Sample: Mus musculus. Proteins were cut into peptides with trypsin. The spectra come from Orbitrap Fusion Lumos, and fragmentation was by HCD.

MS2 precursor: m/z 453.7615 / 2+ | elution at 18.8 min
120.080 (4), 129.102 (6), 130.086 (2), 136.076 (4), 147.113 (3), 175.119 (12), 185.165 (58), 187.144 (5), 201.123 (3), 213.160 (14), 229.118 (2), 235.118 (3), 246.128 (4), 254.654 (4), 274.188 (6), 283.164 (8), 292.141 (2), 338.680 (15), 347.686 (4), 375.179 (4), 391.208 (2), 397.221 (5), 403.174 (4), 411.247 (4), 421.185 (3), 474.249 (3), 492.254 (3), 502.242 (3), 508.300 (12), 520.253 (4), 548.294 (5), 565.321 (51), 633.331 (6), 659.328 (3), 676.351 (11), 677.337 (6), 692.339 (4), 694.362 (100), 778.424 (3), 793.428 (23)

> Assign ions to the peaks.
y1 175.119, y2 274.188, y3 411.247, y4 508.300, y4++ 254.654, y5 565.321, y5++ 283.164, y6 694.362, y6++ 347.686, y7 793.428, y7++ 397.221, b2 213.160, b6 633.331, y5-NH3 548.294, y6-H2O 676.351, y6-NH3 677.337, y6-H2O++ 338.680, a2 185.165, int VE-CO 201.123, int VE 229.118, int PH 235.118, int GPH 292.141, int GPHV 391.208, int EGPH 421.185

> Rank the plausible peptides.
LVEGPHVR
Confidence in the match: secure, 99%